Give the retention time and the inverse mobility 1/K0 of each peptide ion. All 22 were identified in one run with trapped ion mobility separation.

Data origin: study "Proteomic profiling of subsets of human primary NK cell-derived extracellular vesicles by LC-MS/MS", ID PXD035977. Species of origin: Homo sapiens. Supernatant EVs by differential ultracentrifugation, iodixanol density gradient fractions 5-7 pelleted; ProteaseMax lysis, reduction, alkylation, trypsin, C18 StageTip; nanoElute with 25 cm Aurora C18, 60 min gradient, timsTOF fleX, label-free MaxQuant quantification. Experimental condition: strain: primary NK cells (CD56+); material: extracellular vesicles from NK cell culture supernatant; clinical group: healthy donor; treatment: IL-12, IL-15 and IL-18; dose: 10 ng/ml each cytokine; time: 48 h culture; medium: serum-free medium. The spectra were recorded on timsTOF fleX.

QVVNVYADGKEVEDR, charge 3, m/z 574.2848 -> 1/K0 0.876, RT 16.3 min
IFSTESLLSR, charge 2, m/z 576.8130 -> 1/K0 0.899, RT 29.1 min
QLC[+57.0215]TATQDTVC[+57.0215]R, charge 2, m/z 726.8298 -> 1/K0 0.979, RT 11.4 min
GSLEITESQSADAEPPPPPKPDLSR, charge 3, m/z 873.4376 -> 1/K0 1.019, RT 24.8 min
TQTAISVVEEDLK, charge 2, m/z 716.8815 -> 1/K0 1.003, RT 31.4 min
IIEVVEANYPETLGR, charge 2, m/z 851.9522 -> 1/K0 1.121, RT 32.5 min
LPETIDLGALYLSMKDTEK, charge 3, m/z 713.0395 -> 1/K0 0.990, RT 46.0 min
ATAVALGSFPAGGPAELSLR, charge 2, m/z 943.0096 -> 1/K0 1.149, RT 41.1 min
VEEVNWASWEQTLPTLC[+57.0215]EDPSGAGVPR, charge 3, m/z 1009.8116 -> 1/K0 1.050, RT 51.5 min
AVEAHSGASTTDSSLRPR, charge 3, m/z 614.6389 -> 1/K0 0.911, RT 8.2 min
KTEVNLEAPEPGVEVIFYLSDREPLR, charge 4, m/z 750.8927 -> 1/K0 0.992, RT 48.1 min
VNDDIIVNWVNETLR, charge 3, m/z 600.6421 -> 1/K0 0.881, RT 54.3 min
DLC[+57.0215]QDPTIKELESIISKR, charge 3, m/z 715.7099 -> 1/K0 0.938, RT 43.9 min
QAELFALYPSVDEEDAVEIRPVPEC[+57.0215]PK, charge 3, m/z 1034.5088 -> 1/K0 1.171, RT 44.7 min
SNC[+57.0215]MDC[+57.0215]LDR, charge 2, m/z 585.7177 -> 1/K0 0.880, RT 11.9 min
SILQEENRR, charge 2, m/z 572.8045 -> 1/K0 0.888, RT 8.5 min
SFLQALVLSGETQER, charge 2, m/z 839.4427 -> 1/K0 1.069, RT 42.2 min
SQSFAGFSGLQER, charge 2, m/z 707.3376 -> 1/K0 0.975, RT 25.5 min
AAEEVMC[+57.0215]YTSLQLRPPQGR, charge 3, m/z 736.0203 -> 1/K0 1.001, RT 29.4 min
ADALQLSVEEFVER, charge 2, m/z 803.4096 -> 1/K0 1.053, RT 44.8 min
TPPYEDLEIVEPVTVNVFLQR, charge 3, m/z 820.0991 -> 1/K0 1.073, RT 55.9 min
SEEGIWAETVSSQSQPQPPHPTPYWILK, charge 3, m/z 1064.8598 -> 1/K0 1.093, RT 42.4 min